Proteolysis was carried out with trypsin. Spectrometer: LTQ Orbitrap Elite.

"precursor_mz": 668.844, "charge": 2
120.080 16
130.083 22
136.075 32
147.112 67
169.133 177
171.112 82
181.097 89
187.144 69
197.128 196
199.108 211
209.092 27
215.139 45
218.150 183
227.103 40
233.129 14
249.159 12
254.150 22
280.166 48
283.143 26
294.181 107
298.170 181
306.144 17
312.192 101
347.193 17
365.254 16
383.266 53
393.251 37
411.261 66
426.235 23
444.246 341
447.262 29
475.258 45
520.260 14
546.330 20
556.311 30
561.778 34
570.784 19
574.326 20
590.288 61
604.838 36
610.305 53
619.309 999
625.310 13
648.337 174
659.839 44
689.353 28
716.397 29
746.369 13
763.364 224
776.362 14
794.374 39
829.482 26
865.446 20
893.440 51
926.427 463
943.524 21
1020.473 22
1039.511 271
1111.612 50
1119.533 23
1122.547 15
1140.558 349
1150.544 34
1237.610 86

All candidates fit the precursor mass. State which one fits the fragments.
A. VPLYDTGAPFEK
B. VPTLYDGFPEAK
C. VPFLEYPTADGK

Option B: VPTLYDGFPEAK. The counts of b and y ions that match are 9 for A, 20 for B and 6 for C.

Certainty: very strong, 99%
Labelled peaks:
imm F 120.08
imm Y 136.08
y1 147.11
a2 169.13
int. PT-CO 171.11
int. PT-H2O 181.10
int. TL-CO 187.14
b2 197.13
int. PT 199.11
int. PE-H2O 209.09
int. TL 215.14
y2 218.15
int. PE 227.10
b3-H2O 280.17
int. PTL-H2O 294.18
int. PTL 312.19
y3 347.19
a4 383.27
b4-H2O 393.25
b4 411.26
y4-H2O 426.24
y4 444.25
int. PTLY 475.26
y9 2+ 520.26
a5 546.33
b5-H2O 556.31
y10-H2O 2+ 561.78
y10 2+ 570.78
b5 574.33
y11-H2O 2+ 610.31
y11 2+ 619.31
y6 648.34
parent-H2O 2+ 659.84
b6 689.35
b7 746.37
y7 763.36
a8 865.45
b8 893.44
y8 926.43
y9 1039.51
b10 1119.53
y10-H2O 1122.55
y10 1140.56
y11 1237.61